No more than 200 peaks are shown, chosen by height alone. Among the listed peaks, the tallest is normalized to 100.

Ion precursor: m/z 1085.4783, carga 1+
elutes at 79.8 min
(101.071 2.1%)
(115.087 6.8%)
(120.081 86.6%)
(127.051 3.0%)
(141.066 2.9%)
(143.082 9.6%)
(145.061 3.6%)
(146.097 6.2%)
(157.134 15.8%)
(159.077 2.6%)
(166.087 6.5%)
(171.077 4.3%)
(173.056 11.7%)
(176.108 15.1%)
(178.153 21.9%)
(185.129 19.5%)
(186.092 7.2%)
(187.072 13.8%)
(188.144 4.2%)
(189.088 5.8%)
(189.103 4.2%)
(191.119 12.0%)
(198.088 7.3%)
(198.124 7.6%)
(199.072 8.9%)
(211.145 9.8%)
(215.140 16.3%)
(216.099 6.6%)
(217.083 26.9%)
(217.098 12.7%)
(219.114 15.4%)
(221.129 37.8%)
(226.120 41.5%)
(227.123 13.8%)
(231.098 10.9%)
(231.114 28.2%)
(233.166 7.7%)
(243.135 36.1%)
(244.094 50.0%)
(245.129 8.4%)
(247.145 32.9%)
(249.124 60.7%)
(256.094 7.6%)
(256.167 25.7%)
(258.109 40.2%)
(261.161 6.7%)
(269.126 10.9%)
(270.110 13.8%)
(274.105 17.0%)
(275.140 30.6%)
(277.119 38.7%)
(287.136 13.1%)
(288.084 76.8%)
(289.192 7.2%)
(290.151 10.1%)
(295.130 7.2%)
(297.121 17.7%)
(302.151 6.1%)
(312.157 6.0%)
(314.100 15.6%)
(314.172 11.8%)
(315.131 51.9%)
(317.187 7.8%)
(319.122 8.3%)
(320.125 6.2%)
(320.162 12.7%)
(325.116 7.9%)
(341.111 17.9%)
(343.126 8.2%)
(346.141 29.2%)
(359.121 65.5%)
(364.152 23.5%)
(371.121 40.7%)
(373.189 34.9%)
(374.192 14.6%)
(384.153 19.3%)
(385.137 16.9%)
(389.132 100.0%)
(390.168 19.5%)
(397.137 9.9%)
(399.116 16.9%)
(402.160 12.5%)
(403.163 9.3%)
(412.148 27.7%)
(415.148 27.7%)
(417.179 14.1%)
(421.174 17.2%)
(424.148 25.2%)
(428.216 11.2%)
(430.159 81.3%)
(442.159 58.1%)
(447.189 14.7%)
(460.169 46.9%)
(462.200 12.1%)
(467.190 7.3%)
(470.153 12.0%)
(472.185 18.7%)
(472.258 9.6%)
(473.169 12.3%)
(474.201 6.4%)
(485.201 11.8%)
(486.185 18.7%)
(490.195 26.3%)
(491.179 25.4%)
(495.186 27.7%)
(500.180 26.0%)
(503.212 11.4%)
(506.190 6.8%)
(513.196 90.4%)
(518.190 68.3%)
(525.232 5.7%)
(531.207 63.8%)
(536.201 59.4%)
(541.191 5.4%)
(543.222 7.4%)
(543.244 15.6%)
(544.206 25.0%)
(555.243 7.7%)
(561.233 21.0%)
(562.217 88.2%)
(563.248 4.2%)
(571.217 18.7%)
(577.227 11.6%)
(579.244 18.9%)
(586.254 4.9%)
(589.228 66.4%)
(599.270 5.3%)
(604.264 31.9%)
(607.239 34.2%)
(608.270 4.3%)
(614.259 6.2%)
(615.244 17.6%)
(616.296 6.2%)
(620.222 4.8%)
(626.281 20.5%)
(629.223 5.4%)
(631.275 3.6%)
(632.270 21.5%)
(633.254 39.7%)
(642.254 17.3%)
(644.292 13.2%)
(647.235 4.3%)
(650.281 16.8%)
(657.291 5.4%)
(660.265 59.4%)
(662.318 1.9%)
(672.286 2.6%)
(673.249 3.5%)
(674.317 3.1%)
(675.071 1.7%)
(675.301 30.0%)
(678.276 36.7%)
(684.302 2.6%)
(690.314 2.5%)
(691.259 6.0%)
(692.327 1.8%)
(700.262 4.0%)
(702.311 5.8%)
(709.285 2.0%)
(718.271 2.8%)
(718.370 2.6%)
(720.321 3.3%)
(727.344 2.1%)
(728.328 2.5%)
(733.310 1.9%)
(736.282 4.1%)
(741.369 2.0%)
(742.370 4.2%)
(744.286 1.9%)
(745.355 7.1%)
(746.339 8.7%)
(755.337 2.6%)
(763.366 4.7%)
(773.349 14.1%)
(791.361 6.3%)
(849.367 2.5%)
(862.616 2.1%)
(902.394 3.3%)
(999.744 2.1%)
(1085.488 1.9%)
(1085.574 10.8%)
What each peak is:
166.087	y1 +F
295.130	y2 +E
249.124	b2 +FT
364.152	b3 +D
421.174	b4 +G
536.201	b5 +D
607.239	b6 +A
678.276	b7 +A
791.361	b8 +L
277.119	y2-H2O
518.190	b5-H2O
589.228	b6-H2O
660.265	b7-H2O
773.349	b8-H2O
902.394	b9-H2O
221.129	a2
579.244	a6
650.281	a7
763.366	a8
1085.488	precursor
120.081	Imm-F
Shortlist: {"FTDGDAALEF": "probable"}
Modifications: none | Calculated mass: 1084.4713 Da | Precursor error: -0.3 ppm | Bond coverage: 8 of 9 | Protein match: Cytoplasmic 60S subunit biogenesis factor ZNF622 (ZNF622, Q969S3) | Organism: Homo sapiens | Precursor neutral mass: 1084.471 Da | Order not shown by the fragments: F1-T2

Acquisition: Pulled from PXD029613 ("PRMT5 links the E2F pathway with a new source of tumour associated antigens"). Sample: Homo sapiens. Experimental condition: strain: HCT116; material: colon cancer cells. No protease step here; the peptides were measured undigested. The instrument used was Orbitrap Fusion Lumos.